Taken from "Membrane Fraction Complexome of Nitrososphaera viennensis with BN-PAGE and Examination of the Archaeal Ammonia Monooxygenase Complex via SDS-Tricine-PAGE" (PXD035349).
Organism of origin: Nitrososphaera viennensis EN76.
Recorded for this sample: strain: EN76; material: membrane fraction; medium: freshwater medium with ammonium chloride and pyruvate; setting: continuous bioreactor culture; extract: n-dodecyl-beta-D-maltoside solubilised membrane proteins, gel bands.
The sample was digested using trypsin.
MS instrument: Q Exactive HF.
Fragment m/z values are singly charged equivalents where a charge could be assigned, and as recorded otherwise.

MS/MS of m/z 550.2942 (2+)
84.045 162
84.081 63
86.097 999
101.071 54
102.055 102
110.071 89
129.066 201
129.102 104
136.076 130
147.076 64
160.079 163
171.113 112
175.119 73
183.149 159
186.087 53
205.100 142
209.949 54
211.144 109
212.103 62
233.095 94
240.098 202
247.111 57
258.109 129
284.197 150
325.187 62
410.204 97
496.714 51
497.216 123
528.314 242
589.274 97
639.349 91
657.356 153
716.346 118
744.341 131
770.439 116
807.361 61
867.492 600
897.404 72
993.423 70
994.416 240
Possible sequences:
1. MTPIEPQVGK - 85%
PTMs: none | Theoretical neutral mass: 1098.5743 Da | Error: -0.4 ppm | Cleavages seen: 4 of 9 | Taxon: Nitrososphaera viennensis | Neutral mass: 1098.574 Da
Identified fragments: {"E-H2O immonium": 84.045, "K-NH3 immonium": 84.081, "L/I immonium": 86.097, "Q immonium": 101.071, "E immonium": 102.055, "y1-H2O": 129.102, "internal-PI-CO": 183.149, "a2": 205.100, "internal-PI": 211.144, "b2": 233.095, "internal-PQV": 325.187, "y5": 528.314, "y6-H2O": 639.349, "y6": 657.356, "y7": 770.439, "y8": 867.492}